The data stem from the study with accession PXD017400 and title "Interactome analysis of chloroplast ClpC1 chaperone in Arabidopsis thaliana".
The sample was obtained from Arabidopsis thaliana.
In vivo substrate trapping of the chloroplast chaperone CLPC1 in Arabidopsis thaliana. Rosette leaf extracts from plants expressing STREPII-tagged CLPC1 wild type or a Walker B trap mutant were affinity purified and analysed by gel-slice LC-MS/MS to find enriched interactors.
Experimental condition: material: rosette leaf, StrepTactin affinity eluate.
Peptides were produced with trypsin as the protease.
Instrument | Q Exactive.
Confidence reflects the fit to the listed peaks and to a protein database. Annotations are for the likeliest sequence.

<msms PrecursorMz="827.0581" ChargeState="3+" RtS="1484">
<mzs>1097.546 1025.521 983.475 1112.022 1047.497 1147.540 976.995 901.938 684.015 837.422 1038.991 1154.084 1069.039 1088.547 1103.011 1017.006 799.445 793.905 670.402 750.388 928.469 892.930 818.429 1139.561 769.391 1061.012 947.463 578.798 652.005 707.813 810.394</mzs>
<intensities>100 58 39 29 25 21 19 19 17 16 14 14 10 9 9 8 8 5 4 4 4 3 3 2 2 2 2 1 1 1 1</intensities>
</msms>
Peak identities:
670.402,y5
799.445,y6 +E
578.798,y9++ +EID
750.388,y12++ +TIE
793.905,y13++ +S
837.422,y14++ +S
901.938,y15++ +E
983.475,y16++ +Y
1047.497,y17++ +Q
1112.022,y18++ +E
1147.540,y19++ +A
1139.561,y9-NH3
892.930,y15-H2O++
1038.991,y17-NH3++
1103.011,y18-H2O++
Proposed sequence: NAAEQYESSTIEEIDEPRLER
Estimated probability: 0.99
Chemical formula: C103H163N29O42
Precursor error: +0.6 ppm
Explained intensity: 44%
Measured neutral mass: 2478.152 Da
Termini: one end was not made by the enzyme